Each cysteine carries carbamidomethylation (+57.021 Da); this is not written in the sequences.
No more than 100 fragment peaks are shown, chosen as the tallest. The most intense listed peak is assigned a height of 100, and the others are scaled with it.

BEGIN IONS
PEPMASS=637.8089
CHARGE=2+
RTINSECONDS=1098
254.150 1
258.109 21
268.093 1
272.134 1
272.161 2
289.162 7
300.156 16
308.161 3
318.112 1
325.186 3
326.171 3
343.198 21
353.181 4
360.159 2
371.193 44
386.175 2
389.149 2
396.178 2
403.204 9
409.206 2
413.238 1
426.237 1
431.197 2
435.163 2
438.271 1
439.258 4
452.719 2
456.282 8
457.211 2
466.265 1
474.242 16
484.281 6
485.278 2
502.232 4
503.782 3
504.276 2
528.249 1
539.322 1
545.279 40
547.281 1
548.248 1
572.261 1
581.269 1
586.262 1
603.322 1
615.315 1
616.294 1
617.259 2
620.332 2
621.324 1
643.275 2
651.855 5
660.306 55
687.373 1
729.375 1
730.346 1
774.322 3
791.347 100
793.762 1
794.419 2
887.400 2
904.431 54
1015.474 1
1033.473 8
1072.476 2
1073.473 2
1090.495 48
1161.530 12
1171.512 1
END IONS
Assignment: LAGEIMDAANNR (high, 99%)
PTMs: none; Formula: C51H87N17O19S; Calculated mass: 1273.6085 Da; Matched intensity: 89%; Bonds covered: 10 of 11; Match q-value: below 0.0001; Residues whose order the peaks leave open: N11-R12
Fragment ions: 258.109 = AGE internal | 272.134 = y2-NH3 | 289.162 = y2 | 300.156 = GEI internal | 318.112 = MDA internal | 343.198 = a4 | 353.181 = b4-H2O | 360.159 = IMD internal | 371.193 = b4 | 386.175 = y3-NH3 | 389.149 = MDAA internal | 396.178 = y7²⁺ | 403.204 = y3 | 431.197 = GEIM internal | 452.719 = y8²⁺ | 456.282 = a5 | 457.211 = y4-NH3 | 466.265 = b5-H2O | 474.242 = y4 | 484.281 = b5 | 528.249 = y5-NH3 | 545.279 = y5 | 572.261 = y11-H2O²⁺ | 581.269 = y11²⁺ | 615.315 = b6 | 643.275 = y6-NH3 | 660.306 = y6 | 730.346 = b7 | 774.322 = y7-NH3 | 791.347 = y7 | 887.400 = y8-NH3 | 904.431 = y8 | 1033.473 = y9 | 1072.476 = y10-H2O | 1073.473 = y10-NH3 | 1090.495 = y10 | 1161.530 = y11

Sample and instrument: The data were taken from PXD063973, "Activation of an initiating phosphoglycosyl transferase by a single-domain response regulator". The material is from Myxococcus xanthus DK 1622. The sample was digested using trypsin. Instrument and fragmentation method: Orbitrap Exploris 480, HCD.